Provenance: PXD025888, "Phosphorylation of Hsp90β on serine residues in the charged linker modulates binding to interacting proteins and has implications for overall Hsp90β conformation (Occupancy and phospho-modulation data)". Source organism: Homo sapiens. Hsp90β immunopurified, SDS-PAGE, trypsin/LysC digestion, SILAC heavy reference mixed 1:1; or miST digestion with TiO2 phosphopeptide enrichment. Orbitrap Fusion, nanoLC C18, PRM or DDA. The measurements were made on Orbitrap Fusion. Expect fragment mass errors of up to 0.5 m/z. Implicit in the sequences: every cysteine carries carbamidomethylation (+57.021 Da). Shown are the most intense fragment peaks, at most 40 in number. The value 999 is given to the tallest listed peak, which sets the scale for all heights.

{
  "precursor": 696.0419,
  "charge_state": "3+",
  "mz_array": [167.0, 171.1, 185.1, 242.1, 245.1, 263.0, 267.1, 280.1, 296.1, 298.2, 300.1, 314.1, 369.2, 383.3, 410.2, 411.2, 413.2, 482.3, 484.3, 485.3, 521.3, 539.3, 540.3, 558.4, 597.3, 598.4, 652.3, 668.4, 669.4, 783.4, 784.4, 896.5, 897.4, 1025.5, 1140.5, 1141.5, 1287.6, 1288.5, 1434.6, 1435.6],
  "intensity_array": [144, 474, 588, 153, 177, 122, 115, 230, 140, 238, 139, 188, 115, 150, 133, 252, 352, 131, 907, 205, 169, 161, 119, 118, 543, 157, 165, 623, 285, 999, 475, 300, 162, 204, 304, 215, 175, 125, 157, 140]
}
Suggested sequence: AVAPSIIFFDELDALAVER(+10), near certain
Precursor error: +0.8 ppm
Cleavages seen: 15 of 18
From protein: ATPase family gene 2 protein homolog A (AFG2A, Q8NB90)
Protein's organism: Homo sapiens
Neutral mass: 2085.104 Da
Stretches of unproven order: A1-V2, P4-I6
Interpreted peaks:
783.4,y7
484.3,y4
668.4,y6
185.1,y1
597.3,y5
784.4,y7 iso1
171.1,b2
413.2,y3
1140.5,y10
896.5,y8
669.4,y6 iso1
1141.5,y10 iso1
485.3,y4 iso1
1025.5,y9
314.1,y2
1287.6,y11
521.3,b6-H2O
652.3,b7 or b12^2
897.4,y8 iso1
539.3,b6
1434.6,y12
598.4,y5 iso1
242.1,b3
167.0,y1-H2O
296.1,y2-H2O
1435.6,y12 iso1
1288.5,y11 iso1